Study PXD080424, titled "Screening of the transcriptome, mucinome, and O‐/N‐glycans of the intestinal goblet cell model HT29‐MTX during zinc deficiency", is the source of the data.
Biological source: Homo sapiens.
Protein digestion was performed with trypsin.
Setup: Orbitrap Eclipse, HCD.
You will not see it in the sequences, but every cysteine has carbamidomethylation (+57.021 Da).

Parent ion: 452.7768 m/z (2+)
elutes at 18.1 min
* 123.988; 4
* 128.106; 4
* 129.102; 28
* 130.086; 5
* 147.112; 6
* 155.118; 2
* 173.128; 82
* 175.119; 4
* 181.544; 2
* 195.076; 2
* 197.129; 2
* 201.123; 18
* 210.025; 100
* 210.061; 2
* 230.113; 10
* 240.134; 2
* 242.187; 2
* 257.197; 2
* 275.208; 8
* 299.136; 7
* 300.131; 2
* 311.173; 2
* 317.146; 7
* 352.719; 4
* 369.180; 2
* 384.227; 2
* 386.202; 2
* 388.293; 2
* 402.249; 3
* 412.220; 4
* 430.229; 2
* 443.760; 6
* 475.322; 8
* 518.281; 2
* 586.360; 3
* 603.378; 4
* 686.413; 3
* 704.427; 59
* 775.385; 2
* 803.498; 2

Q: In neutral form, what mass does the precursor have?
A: 903.539 Da, found by subtracting 1.00728 from the m/z and multiplying the difference by 2.

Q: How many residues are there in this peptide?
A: 8 residues long.

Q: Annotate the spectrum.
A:
ion	m/z
y1	147.112
y2	275.208
y3	388.293
y4	475.322
y5	603.378
y6	704.427
y6^2	352.719
y7	803.498
y7^2	402.249
b2	201.123
b4	430.229
y1-H2O	129.102
y1-NH3	130.086
y2-H2O	257.197
y5-NH3	586.360
y6-H2O	686.413
b4-H2O	412.220
a2	173.128
int(TQ)	230.113
int(LK)	242.187
int(TQS-H2O)	299.136
int(TQS)	317.146

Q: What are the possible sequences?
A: TVTQSLKK
Assignment confidence: 99%

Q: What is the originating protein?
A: Tumor necrosis factor receptor superfamily member 11B (TNFRSF11B, O00300), residues 360 to 367.

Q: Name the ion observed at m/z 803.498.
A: The annotation at m/z 803.498 is y7, which stands for the last 7 residues (VTQSLKK), charge 1+.

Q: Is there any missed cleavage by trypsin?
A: 1 left uncut: after K7.